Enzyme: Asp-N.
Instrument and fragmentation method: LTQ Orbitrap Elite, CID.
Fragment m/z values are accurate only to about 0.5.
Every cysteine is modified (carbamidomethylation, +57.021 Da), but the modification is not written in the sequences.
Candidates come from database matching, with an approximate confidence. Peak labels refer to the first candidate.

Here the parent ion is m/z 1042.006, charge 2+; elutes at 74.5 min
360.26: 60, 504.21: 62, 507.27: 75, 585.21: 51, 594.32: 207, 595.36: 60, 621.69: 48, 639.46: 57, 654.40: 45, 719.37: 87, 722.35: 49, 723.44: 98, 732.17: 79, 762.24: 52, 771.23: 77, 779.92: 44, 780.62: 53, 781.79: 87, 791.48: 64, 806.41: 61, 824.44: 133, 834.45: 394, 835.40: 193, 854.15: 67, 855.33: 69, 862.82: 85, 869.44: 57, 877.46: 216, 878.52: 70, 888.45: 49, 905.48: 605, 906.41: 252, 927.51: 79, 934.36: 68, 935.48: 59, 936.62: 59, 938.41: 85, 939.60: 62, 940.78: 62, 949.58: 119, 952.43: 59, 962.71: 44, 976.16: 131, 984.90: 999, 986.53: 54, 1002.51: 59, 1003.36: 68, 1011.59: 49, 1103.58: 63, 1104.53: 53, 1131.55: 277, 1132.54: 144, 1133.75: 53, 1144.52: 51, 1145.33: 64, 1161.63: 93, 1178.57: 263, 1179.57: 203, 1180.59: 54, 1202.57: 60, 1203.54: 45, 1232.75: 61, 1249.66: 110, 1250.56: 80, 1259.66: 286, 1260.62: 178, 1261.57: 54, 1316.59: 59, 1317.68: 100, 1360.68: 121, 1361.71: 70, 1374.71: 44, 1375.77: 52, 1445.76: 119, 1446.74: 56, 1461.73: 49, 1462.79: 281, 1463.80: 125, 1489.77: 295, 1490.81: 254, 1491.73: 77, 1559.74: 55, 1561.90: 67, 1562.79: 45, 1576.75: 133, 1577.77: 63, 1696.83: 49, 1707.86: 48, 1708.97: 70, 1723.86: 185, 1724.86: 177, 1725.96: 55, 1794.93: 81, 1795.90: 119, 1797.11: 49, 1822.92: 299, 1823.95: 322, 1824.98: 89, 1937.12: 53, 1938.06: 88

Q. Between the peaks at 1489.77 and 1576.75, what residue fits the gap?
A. For a gap of 86.98, the match is serine (S), with residue mass 87.03.

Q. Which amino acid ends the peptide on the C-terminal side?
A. Lysine, written K.

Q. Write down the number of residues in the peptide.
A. A total of 19 residues.

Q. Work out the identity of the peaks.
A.
360.26	y3
504.21	b5-H2O
507.27	y4
594.32	y5
595.36	y5 13C
723.44	y6
824.44	y7
834.45	b8
835.40	b8 13C
877.46	a9
888.45	b9-NH3
905.48	b9
906.41	b9 13C
952.43	y8
984.90	y18++
1002.51	b10
1103.58	a11
1131.55	b11
1132.54	b11 13C
1161.63	y10-NH3
1178.57	y10
1179.57	y10 13C
1249.66	y11
1250.56	y11 13C
1259.66	b12
1260.62	b12 13C
1360.68	b13
1361.71	b13 13C
1445.76	y13-NH3
1446.74	y13-NH3 13C
1461.73	a14
1462.79	y13
1463.80	y13 13C
1489.77	b14
1490.81	b14 13C
1559.74	b15-NH3
1561.90	y14
1562.79	y14 13C
1576.75	b15
1577.77	b15 13C
1708.97	y15
1723.86	b16
1724.86	b16 13C
1794.93	a17
1822.92	b17
1823.95	b17 13C

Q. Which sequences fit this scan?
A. DASTFVGRAPEQTESFVNK
ID confidence: 0.99

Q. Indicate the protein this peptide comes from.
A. Adenylosuccinate lyase (ade8, O60105), residues 442 to 460.